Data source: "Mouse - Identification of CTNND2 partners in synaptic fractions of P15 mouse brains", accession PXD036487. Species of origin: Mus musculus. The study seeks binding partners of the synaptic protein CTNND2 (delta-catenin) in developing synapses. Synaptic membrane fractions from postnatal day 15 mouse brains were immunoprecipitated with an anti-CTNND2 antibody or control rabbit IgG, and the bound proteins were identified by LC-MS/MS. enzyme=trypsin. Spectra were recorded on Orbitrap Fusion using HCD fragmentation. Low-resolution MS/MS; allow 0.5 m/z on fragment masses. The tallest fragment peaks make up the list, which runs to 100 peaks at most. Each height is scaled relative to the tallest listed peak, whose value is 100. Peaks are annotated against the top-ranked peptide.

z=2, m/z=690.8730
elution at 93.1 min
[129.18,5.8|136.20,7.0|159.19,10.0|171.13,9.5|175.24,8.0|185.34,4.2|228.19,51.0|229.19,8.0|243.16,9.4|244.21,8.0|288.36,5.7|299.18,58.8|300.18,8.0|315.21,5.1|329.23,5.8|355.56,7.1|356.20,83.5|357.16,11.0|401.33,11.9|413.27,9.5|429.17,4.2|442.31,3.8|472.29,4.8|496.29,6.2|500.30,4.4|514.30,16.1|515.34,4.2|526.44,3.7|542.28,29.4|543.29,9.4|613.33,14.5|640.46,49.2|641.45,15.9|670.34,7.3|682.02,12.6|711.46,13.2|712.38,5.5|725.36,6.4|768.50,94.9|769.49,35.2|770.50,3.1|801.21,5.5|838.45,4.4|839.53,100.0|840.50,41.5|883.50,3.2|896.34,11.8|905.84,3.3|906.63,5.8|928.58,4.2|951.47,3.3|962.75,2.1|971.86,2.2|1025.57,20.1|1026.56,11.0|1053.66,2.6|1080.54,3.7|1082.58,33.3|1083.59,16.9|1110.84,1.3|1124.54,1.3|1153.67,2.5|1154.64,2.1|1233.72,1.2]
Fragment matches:
175.24 → y1 +R
288.36 → y2 +L
401.33 → y3 +L
472.29 → y4 +A
640.46 → y6 +PA
711.46 → y7 +A
768.50 → y8 +G
839.53 → y9 +A
1025.57 → y10 +W
1082.58 → y11 +G
1153.67 → y12 +A
171.13 → b2 +[Acetyl]-AG
228.19 → b3 +G
299.18 → b4 +A
356.20 → b5 +G
542.28 → b6 +W
613.33 → b7 +A
670.34 → b8 +G
838.45 → b10 +AP
526.44 → y5-NH3
514.30 → a6
682.02 → precursor-H2O 2+
159.19 → imm W
357.16 → b5 13C
641.45 → y6 13C
712.38 → y7 13C
769.49 → y8 13C
840.50 → y9 13C
1026.56 → y10 13C
1083.59 → y11 13C
1154.64 → y12 13C
Putative peptide: [Acetyl]-AGGAGWAGAPAALLR - 99%
Mods: acetylation on the N-terminus
Elemental formula: C62H97N19O17
Mass error: +0.3 ppm
Intensity explained: 82%
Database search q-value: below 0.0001
Protein: Rab11 family-interacting protein 4 (Rab11fip4, Q8BQP8)
Species: Mus musculus
Residues whose order the peaks leave open: A1-G2